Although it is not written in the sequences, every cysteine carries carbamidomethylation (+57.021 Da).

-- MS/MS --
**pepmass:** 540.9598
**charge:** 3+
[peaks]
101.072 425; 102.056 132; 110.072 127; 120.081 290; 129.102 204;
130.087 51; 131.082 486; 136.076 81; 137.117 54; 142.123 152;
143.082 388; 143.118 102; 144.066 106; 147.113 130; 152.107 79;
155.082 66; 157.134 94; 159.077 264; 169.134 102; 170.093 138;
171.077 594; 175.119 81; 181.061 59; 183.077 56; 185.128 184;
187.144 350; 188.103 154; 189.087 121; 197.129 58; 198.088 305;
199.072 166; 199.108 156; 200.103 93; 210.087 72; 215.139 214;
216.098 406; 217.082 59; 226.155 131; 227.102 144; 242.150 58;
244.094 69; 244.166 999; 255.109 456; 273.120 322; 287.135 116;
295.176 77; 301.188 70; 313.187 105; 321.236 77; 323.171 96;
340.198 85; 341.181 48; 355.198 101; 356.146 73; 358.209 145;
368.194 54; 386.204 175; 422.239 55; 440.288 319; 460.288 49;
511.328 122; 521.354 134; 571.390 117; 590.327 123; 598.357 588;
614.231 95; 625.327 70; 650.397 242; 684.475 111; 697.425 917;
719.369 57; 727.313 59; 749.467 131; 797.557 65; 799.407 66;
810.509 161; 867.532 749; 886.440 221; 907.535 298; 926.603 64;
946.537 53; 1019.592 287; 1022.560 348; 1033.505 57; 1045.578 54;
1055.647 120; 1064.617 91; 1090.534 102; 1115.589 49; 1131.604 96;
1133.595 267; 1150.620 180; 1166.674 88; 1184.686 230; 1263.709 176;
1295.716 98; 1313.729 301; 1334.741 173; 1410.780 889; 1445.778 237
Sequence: SAQALQDGTVESLR(+10.01)K(+8.01) (99%)
PTMs: a heavy SILAC label on R14 and a heavy SILAC label on K15; Precursor mass error: -1.4 ppm; Backbone bonds with an ion: 10 of 14; Measured neutral mass: 1619.858 Da; Order not shown by the fragments: S1-A2, G8-T9, S12-L13, R14-K15
Peaks accounted for:
  101.072 immonium Q
  102.056 immonium E
  131.082 a2+
  137.117 y1-H2O+
  159.077 b2+
  287.135 b3+
  321.236 y2+
  521.354 y4+
  650.397 y5+
  749.467 y6+
  907.535 y8+
  1022.560 y9+
  1133.595 y10-NH3+
  1150.620 y10+
  1263.709 y11+
  1334.741 y12+
  1445.778 y13-NH3+

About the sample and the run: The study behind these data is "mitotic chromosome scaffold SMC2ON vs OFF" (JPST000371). Sample organism: Gallus gallus. The study compares the protein composition of mitotic chromosome scaffolds from chicken cells with the condensin subunit SMC2 switched on or off. It uses SILAC labelling so that both conditions are mixed and quantified within the same runs. Enzyme used for proteolysis: trypsin. The instrument in this experiment was LTQ Orbitrap Velos.